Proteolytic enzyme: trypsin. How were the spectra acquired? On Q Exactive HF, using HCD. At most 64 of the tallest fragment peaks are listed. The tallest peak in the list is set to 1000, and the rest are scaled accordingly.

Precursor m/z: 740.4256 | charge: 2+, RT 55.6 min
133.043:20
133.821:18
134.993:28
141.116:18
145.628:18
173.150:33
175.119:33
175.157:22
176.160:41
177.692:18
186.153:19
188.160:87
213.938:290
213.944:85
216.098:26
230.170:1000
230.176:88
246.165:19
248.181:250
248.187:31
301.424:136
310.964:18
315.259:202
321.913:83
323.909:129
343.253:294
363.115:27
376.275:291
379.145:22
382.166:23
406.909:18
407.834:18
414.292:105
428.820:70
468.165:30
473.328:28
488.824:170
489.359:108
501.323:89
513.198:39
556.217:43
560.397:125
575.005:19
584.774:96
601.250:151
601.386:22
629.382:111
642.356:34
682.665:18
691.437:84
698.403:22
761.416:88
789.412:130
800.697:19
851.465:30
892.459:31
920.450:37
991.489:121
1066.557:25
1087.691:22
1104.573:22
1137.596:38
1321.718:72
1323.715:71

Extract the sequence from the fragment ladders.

A neutral mass of 1478.837 Da follows from the precursor at m/z 740.4256 with charge 2+.

y ladder from the C-terminus, baseline water + proton = 19.018:
y1 376.275: +357.257 = K(+229.16)
y2 489.359: +113.084 = L/I
y3 560.397: +71.038 = A
y4 691.437: +131.040 = M
y5 851.465: +160.028 = C(+57.02)
y7 1066.557: +215.092 = maybe N + T, or Q + S; order not shown
y8 1137.596: +71.039 = A
From: last y ion; to: whole peptide (MH+); difference: 342.25 = L/I with the terminal +229.16

The b series is read from the N-terminus and starts from a proton (1.007):
b1 343.253: +342.246 = L/I with the terminal +229.16
b2 414.292: +71.039 = A
b3 501.323: +87.031 = S
b4 629.382: +128.059 = Q
b5 789.412: +160.030 = C(+57.02)
b6 920.450: +131.038 = M
b7 991.489: +71.039 = A
b8 1104.573: +113.084 = L/I
What remains between the final b ion and the whole peptide (MH+, less water)? 357.26 = K(+229.16)

Match: (tmt)-LASQC(cam)MALK(tmt), calculated mass 1478.835 Da. The mass differences alone cannot distinguish L from I.

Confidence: almost certain
Peak assignments: y1 (376.28); y2 (489.36); y3 (560.40); y4 (691.44); y5 (851.47); y7 (1066.56); y8 (1137.60); b1 (343.25); b2 (414.29); b3 (501.32); b4 (629.38); b5 (789.41); b6 (920.45); b7 (991.49); b8 (1104.57); a1 (315.26); a3 (473.33); a4 (601.39); a5 (761.42); a6 (892.46); int(C(cam)MA) (363.12); imm(C(cam)) (133.04); tag ion (230.17)